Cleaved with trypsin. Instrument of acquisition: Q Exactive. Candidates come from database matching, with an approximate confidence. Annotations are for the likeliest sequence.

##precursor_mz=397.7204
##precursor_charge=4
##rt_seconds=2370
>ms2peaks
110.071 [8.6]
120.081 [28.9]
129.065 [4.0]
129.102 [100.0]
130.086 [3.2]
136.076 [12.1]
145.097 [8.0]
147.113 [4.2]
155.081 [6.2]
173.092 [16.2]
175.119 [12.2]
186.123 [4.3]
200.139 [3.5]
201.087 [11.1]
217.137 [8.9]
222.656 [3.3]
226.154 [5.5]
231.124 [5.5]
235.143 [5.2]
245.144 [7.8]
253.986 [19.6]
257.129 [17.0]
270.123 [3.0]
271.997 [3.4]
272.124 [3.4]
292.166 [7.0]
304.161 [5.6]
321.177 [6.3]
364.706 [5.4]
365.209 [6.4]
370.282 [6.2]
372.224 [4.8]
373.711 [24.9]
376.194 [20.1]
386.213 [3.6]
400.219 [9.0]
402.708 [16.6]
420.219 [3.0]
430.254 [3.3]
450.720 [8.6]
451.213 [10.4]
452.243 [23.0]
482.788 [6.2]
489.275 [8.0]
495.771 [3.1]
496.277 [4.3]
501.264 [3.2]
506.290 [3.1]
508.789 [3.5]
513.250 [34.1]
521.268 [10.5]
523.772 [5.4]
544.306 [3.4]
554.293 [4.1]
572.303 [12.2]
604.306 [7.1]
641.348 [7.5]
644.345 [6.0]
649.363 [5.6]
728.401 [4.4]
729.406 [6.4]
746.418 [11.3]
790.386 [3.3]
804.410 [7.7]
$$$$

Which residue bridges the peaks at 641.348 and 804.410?
Here the gap is 163.062, a match for tyrosine (Y) with its residue mass of 163.063.

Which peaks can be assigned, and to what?
m/z 175.119: y1
m/z 376.194: y4
m/z 513.250: y5
m/z 257.129: y5++
m/z 641.348: y6
m/z 321.177: y6++
m/z 804.410: y7
m/z 402.708: y7++
m/z 452.243: y8++
m/z 508.789: y9++
m/z 544.306: y10++
m/z 644.345: y12++
m/z 496.277: y14+++
m/z 173.092: b2
m/z 372.224: b4
m/z 501.264: b5
m/z 572.303: b6
m/z 155.081: b2-H2O
m/z 554.293: b6-H2O
m/z 145.097: a2
m/z 272.124: AEA internal
m/z 400.219: AKAE internal
m/z 110.071: H immonium
m/z 136.076: Y immonium

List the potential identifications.
TAKAEAIVYKHGSGR
ID confidence: high